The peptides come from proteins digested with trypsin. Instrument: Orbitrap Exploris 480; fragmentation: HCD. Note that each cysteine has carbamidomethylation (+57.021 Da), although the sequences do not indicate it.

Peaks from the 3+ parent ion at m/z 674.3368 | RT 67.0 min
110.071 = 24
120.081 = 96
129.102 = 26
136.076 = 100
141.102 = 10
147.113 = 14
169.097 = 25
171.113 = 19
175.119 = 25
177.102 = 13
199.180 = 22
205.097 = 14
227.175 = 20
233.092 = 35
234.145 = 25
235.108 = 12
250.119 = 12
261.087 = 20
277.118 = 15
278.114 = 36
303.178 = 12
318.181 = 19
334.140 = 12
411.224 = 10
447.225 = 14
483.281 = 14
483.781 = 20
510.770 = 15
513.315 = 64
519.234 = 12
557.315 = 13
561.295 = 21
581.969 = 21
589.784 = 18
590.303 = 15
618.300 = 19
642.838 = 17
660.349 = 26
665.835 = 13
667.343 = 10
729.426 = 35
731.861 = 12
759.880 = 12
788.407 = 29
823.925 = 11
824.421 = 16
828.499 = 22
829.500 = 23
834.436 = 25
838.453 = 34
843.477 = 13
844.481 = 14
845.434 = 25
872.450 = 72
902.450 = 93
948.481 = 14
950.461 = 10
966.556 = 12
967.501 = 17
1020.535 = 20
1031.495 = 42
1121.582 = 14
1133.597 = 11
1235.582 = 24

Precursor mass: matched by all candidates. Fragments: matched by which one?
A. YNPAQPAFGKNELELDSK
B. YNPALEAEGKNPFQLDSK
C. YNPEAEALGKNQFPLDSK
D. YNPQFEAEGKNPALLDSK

The answer is B.

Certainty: firm, 99%
Assignments:
| m/z | ion |
|---|---|
| 120.081 | immonium F |
| 129.102 | y1-H2O |
| 136.076 | immonium Y |
| 147.113 | y1 |
| 234.145 | y2 |
| 250.119 | a2 |
| 261.087 | b2-NH3 |
| 278.114 | b2 |
| 411.224 | int. PALE |
| 581.969 | y16+++ |
| 667.343 | y12++ |
| 731.861 | y13++ |
| 788.407 | y14++ |
| 823.925 | y15++ |
| 824.421 | y15++ M+1 |
| 834.436 | y7 |
| 872.450 | y16++ |
| 948.481 | y8 |
| 1133.597 | y10 |
Likely also present: IGFEGGQM[Oxidation]PIQR [z=2] - b2 171.113, y1 175.119, y2 303.178, b3 318.181, b4 447.225, y4 513.315, y5 660.349, y7 845.434, y8 902.450, y9 1031.495, y11 1235.582